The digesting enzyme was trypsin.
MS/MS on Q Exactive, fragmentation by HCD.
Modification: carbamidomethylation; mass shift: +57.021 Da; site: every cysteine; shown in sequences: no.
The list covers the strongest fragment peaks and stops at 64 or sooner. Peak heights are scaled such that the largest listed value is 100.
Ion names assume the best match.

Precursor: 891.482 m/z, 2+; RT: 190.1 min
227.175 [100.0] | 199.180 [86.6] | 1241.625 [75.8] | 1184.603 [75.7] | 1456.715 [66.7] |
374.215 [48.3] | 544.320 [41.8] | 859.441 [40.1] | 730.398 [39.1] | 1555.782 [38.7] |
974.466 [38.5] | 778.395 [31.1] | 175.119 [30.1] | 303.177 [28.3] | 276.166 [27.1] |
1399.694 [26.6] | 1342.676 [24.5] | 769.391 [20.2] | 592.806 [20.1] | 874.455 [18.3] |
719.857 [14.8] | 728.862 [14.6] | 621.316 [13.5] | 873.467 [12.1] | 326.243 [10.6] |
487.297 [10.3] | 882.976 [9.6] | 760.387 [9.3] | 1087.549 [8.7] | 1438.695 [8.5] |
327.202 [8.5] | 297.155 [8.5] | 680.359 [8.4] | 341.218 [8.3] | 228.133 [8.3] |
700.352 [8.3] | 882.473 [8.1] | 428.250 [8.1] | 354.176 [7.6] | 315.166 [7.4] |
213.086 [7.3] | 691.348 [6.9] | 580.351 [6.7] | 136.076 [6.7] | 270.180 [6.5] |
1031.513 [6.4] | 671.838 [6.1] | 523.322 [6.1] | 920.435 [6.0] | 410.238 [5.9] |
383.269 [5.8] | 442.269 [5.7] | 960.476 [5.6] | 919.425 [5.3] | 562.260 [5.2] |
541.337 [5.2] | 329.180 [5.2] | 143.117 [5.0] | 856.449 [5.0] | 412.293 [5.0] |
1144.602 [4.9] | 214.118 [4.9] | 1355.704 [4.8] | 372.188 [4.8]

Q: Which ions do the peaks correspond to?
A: 175.119 y1 +R; 303.177 y3 +GA; 374.215 y4 +A; 487.297 y5 +I; 544.320 y6 +G; 730.398 y7 +W; 859.441 y8 +E; 974.466 y9 +D; 1087.549 y10 +L; 1184.603 y11 +P; 592.806 y11^2; 1241.625 y12 +G; 621.316 y12^2; 1342.676 y13 +T; 671.838 y13^2; 1399.694 y14 +G; 700.352 y14^2; 1456.715 y15 +G; 728.862 y15^2; 1555.782 y16 +V; 778.395 y16^2; 227.175 b2 +LI; 326.243 b3 +V; 383.269 b4 +G; 541.337 b6 +GT; 691.348 y14-H2O^2; 1438.695 y15-H2O; 719.857 y15-H2O^2; 769.391 y16-H2O^2; 523.322 b6-H2O; 199.180 a2; 882.473 precursor-H2O^2; 214.118 internal VGG; 270.180 internal IVG; 315.166 internal VGGT; 327.202 internal IVGG; 882.976 precursor-H2O^2 13C

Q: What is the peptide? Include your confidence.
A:
1. LIVGGTGPLDEWGIAGAR [0.99]

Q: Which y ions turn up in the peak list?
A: y1, y3, y4, y5, y6, y7, y8, y9, y10, y11, y12, y13, y14, y15 and y16.

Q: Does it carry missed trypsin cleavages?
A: No missed cleavages.